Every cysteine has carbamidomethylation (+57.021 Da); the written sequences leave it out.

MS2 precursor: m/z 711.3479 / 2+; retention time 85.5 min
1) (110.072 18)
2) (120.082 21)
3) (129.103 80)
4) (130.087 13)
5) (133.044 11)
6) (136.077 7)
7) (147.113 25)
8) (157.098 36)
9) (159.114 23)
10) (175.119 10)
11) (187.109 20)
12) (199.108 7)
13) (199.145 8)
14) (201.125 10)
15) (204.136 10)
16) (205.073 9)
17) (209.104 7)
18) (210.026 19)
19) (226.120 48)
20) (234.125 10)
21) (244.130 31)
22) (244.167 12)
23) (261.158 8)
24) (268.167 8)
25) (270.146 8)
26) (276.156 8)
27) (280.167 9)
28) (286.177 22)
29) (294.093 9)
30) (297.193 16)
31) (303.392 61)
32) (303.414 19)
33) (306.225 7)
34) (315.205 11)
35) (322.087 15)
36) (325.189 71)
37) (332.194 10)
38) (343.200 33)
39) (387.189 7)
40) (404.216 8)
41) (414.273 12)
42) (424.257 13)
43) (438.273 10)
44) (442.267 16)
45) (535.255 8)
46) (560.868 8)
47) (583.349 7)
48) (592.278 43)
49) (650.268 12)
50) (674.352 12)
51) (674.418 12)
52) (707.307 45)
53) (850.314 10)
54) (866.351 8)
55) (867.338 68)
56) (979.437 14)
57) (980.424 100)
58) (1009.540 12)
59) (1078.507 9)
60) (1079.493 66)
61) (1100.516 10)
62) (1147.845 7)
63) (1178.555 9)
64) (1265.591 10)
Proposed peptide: GVSVVICN(+0.98)GMQEK (0.99)
Mods: deamidation on N8; Calculated monoisotopic mass: 1420.6690 Da; Backbone bonds with an ion: 11 of 12; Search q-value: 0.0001; Protein match: Delta-1-pyrroline-5-carboxylate synthase (P5CS, Q9VNW6); Protein's organism: Drosophila melanogaster; Neutral mass: 1420.681 Da
Interpreted peaks: [(147.11, "y1"), (276.16, "y2"), (404.22, "y3"), (535.26, "y4"), (592.28, "y5"), (707.31, "y6"), (867.34, "y7"), (980.42, "y8"), (1079.49, "y9"), (1178.56, "y10"), (1265.59, "y11"), (157.10, "b2"), (244.13, "b3"), (343.20, "b4"), (442.27, "b5"), (130.09, "y1-NH3"), (387.19, "y3-NH3"), (850.31, "y7-NH3"), (226.12, "b3-H2O"), (325.19, "b4-H2O"), (424.26, "b5-H2O"), (129.10, "a2"), (315.21, "a4"), (414.27, "a5"), (159.11, "int(VS-CO)"), (187.11, "int(VS)"), (199.15, "int(VV)"), (268.17, "int(VSV-H2O)"), (286.18, "int(VSV)"), (133.04, "immonium C(cam)")]

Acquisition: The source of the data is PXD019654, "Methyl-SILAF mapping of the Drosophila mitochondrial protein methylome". The sample originates from Drosophila melanogaster. Proteolysis was carried out with trypsin. Fragmentation by HCD.